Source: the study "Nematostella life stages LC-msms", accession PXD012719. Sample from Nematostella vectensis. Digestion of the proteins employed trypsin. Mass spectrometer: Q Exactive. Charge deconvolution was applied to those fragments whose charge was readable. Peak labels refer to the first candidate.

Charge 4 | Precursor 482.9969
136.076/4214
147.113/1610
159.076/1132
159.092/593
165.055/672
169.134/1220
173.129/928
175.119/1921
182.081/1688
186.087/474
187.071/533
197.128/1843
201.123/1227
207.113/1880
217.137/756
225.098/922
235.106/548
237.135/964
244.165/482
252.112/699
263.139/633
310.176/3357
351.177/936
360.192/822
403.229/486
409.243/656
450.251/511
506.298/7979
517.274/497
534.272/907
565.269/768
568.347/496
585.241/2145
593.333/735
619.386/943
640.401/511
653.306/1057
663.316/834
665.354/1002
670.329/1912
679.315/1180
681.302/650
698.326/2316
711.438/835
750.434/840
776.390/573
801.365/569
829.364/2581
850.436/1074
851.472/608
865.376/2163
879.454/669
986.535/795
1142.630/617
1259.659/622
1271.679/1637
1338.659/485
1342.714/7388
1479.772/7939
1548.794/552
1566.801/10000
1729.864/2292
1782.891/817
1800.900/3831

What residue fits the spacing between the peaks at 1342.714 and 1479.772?
Here the gap is 137.058, a match for histidine (H) with its residue mass of 137.059.

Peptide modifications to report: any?
No modification to report.

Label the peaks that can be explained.
175.119: y1 +R
403.229: y3 +ID
534.272: y4 +M
663.316: y5 +E
776.390: y6 +L
986.535: y8 +PL
1142.630: y9 +R
1271.679: y10 +E
1342.714: y11 +A
1479.772: y12 +H
1566.801: y13 +S
1729.864: y14 +Y
1800.900: y15 +A
1548.794: y13-H2O
1782.891: y15-H2O
207.113: internal-AY-CO
225.098: internal-SH
235.106: internal-AY
136.076: Imm-Y

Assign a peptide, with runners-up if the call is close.
GAAYSHAERPLLEMIDR (99%)

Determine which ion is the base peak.
What appears at m/z 1566.801 is y13, namely the last 13 residues (SHAERPLLEMIDR), charge 1+.